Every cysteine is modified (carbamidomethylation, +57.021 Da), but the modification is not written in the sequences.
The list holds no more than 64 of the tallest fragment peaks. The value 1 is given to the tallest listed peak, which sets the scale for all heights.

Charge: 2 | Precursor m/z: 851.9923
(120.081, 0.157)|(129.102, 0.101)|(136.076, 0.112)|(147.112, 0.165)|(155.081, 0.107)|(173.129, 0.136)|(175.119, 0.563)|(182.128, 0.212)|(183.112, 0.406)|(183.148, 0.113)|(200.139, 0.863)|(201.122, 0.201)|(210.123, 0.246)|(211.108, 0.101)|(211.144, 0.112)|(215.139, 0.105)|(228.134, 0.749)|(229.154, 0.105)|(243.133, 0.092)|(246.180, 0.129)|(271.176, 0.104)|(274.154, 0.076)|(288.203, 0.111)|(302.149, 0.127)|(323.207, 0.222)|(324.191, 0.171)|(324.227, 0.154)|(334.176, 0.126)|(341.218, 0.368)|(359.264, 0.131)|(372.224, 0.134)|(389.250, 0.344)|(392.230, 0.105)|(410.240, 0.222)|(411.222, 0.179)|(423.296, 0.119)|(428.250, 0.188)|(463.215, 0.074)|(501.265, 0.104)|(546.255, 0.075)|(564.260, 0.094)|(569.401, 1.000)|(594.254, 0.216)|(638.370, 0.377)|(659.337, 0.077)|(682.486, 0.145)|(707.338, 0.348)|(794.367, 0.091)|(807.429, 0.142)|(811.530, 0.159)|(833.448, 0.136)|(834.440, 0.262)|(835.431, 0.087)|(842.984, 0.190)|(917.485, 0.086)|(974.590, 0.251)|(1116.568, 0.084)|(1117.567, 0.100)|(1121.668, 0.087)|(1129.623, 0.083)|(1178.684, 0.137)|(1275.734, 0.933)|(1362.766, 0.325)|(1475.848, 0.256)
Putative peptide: QVLSPGFYEIPILVK [99%]
Formula: C83H131N17O21 | Theoretical neutral mass: 1701.9705 Da | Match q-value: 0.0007 | Species: Homo sapiens
Assignments: imm. F 120.081, y1-H2O 129.102, imm. Y 136.076, y1 147.112, internal PG 155.081, internal LS-CO 173.129, internal LS-H2O 183.112, internal IP-CO 183.148, a2 200.139, internal LS 201.122, b2-H2O 210.123, b2-NH3 211.108, internal IP 211.144, internal EI-CO 215.139, b2 228.134, y2-NH3 229.154, internal EI 243.133, y2 246.180, internal PGF 302.149, b3-H2O 323.207, b3-NH3 324.191, internal IPI 324.227, b3 341.218, y3 359.264, b4-H2O 410.240, b4-NH3 411.222, internal PILV 423.296, b4 428.250, y5 569.401, internal PGFYE 594.254, y11^2+ 638.370, y6 682.486, internal PGFYEI 707.338, y7 811.530, parent-H2O^2+ 842.984, y8 974.590, b10-H2O 1116.568, b10-H2O isotope 1117.567, y9 1121.668, y10 1178.684, y11 1275.734, y12 1362.766, y13 1475.848

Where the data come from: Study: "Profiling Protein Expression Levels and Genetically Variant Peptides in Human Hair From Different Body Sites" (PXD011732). The sample under study is from Homo sapiens. Proteolysis: trypsin. Precursors were fragmented using HCD; instrument: Q Exactive.